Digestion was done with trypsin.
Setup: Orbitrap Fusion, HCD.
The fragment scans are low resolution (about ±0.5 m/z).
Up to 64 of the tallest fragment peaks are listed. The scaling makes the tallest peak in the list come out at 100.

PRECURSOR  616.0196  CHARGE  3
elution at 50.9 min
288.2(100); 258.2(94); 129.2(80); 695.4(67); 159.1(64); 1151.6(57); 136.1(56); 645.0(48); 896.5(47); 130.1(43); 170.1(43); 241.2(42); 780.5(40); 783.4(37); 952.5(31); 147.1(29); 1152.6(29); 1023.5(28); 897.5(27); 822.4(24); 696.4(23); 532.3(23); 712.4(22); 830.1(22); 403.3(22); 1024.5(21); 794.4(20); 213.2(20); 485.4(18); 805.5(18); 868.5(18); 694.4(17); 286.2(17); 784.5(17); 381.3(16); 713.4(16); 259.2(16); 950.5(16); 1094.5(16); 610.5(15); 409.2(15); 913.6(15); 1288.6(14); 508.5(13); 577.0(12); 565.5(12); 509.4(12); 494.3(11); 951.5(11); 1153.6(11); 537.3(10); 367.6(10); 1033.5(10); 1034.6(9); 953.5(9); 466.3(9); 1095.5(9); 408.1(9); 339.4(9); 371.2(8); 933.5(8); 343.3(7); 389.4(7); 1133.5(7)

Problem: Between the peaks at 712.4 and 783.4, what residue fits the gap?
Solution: Gap: 71.0 | Match: alanine (A) | Residue mass: 71.0

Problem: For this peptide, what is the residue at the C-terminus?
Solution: It is lysine (K).

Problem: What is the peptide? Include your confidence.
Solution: VLRDVEALKQEASFLK, 0.99

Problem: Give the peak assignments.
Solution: {"y1 +K": 147.1, "y4 +SFL": 494.3, "y6 +EA": 694.4, "y7 +Q": 822.4, "y8 +K": 950.5, "y9²⁺ +L": 532.3, "b2 +VL": 213.2, "b6": 712.4, "b7 +A": 783.4, "b8 +L": 896.5, "b10²⁺ +KQ": 577.0, "b14²⁺": 794.4, "y3-H2O": 389.4, "y8-NH3": 933.5, "b4-H2O": 466.3, "b6-NH3": 695.4, "b6-NH3 iso1": 696.4, "b7 iso1": 784.5, "b8 iso1": 897.5, "y8 iso1": 951.5}

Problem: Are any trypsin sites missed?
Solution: Number missed: 2, directly after R3 and K9.

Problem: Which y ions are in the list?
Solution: y1, y4, y6, y7, y8 and y9.

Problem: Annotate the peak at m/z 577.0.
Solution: m/z 577.0, ion b10²⁺, the first 10 residues (VLRDVEALKQ), charge 2+.